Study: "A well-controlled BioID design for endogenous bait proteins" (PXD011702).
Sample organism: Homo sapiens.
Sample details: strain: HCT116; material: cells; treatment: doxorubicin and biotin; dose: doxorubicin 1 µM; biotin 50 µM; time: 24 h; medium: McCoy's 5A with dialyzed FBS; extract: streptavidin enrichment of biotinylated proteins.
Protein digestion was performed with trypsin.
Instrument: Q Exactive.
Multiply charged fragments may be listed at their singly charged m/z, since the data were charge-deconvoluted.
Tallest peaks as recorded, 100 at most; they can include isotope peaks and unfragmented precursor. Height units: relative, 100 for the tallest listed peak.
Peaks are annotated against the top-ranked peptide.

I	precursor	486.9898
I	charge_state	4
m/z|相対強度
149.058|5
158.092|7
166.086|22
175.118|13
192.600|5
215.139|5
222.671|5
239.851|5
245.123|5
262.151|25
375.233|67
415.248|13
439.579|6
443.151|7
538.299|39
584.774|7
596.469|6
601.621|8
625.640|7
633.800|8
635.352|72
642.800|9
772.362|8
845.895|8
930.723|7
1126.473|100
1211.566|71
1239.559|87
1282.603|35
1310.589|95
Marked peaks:
| m/z | ion |
|---|---|
| 175.118 | y1+ +R |
| 262.151 | y2+ +S |
| 375.233 | y3+ +L |
| 538.299 | y4+ +Y |
| 635.352 | y5+ +P |
| 1126.473 | b10+ |
| 1239.559 | b11+ +L |
| 1310.589 | b12+ +A |
| 158.092 | y1-NH3+ |
| 245.123 | y2-NH3+ |
| 1211.566 | a11+ |
| 1282.603 | a12+ |
Rank 1: AALELFEQEGLAPYLSR plus a calcium ion in place of two protons (+37.947 Da), site not determined 40%
Measured neutral mass: 1943.930 Da